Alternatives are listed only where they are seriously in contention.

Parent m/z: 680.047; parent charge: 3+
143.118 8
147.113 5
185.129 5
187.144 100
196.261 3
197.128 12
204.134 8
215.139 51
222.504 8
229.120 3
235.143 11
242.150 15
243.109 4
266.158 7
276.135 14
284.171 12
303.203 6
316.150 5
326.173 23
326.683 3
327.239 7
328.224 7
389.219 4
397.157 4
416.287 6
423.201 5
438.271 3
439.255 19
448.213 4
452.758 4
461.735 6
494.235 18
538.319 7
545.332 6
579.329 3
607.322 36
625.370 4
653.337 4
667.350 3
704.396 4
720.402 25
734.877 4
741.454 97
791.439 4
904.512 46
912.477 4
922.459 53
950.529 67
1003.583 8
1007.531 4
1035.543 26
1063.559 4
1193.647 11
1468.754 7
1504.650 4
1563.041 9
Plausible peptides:
- AVHDAILSDLVYPVEIVGK - high
Mods: none; Molecular formula: C94H152N22O28; Neutral mass: 2037.119 Da; Specificity: one end was not made by the enzyme
Fragment matches:
143.118 8 a2
147.113 5 y1
185.129 5 internal AI
187.144 100 ?
196.261 3 ?
197.128 12 internal PV
204.134 8 y2
215.139 51 ?
222.504 8 ?
229.120 3 internal DL
235.143 11 ?
242.150 15 ?
243.109 4 ?
266.158 7 ?
276.135 14 ?
284.171 12 ?
303.203 6 y3
316.150 5 internal LSD
326.173 23 internal PVE
326.683 3 ?
327.239 7 ?
328.224 7 ?
389.219 4 ?
397.157 4 ?
416.287 6 y4
423.201 5 b4
438.271 3 ?
439.255 19 internal PVEI
448.213 4 ?
452.758 4 y8²⁺
461.735 6 b9²⁺
494.235 18 b5
538.319 7 ?
545.332 6 y5
579.329 3 a6
607.322 36 b6
625.370 4 ?
653.337 4 ?
667.350 3 ?
704.396 4 ?
720.402 25 b7
734.877 4 ?
741.454 97 y7
791.439 4 ?
904.512 46 y8
912.477 4 ?
922.459 53 b9
950.529 67 ?
1003.583 8 y9
1007.531 4 ?
1035.543 26 b10
1063.559 4 ?
1193.647 11 ?
1468.754 7 ?
1504.650 4 ?
1563.041 9 ?

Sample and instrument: Sample from Verticillium dahliae JR2. Recorded for this sample: strain: JR2; material: mycelium; medium: simulated xylem medium; time: 2 days; extract: GFP pull-down eluate. Digestion was done with trypsin. Instrument: Q Exactive HF. Charge deconvolution was applied to those fragments whose charge was readable.